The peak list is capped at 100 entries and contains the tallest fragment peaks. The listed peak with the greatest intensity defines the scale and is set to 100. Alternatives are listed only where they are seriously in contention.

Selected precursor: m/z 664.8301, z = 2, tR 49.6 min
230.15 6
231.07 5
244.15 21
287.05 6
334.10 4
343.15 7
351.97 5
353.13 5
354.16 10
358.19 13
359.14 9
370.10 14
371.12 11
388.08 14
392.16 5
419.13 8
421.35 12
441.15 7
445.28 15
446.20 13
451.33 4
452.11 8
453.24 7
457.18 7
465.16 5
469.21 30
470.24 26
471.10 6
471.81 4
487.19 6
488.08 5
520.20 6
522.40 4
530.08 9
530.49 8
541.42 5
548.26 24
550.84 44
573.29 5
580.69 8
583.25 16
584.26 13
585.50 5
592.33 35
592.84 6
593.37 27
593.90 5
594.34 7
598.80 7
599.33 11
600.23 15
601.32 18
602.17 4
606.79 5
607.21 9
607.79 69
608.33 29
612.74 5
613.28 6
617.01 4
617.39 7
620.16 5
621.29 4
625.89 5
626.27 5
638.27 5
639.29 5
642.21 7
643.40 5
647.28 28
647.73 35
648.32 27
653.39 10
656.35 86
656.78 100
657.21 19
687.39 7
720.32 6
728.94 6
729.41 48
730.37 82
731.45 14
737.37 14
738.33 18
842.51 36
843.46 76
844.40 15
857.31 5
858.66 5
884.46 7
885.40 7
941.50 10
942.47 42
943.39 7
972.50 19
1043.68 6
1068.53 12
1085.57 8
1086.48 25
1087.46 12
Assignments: 244.15 is y2 +PK | 358.19 is y3 +N | 445.28 is y4 +S | 592.33 is y5 +F | 729.41 is y6 +H | 842.51 is y7 +I | 941.50 is y8 +V | 607.79 is y11++ +NGT | 230.15 is b2 +DN | 287.05 is b3 +G | 388.08 is b4 +T | 487.19 is b5 +V | 600.23 is b6 +I | 737.37 is b7 +H | 884.46 is b8 +F | 1085.57 is b10 +SN | 370.10 is b4-H2O | 469.21 is b5-H2O | 720.32 is b7-NH3 | 1068.53 is b10-NH3 | 656.78 is precursor-NH3++
Peptide call: DNGTVIHFSNPK
Confidence in the match: 99%
Modifications: none | Elemental formula: C58H89N17O19 | Error: -4.8 ppm | Share of listed intensity explained: 31% | Backbone bonds with an ion: 10 of 11 | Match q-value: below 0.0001 | Source protein: Nascent polypeptide-associated complex subunit beta (AB1Y20_018487, A0AB34JNY7) | Protein's organism: Prymnesium parvum | Neutral mass: 1327.646 Da

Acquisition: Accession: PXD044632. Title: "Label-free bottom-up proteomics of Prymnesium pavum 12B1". Sample from Prymnesium parvum. The sample: strain: 12B1; material: lyophilized cell pellet; extract: tryptic peptides (urea/SDS lysate). The enzyme used for digestion was trypsin. Fragmentation by CID; spectra measured on Orbitrap Fusion. Fragments were measured at unit resolution, so match them within 0.5 m/z.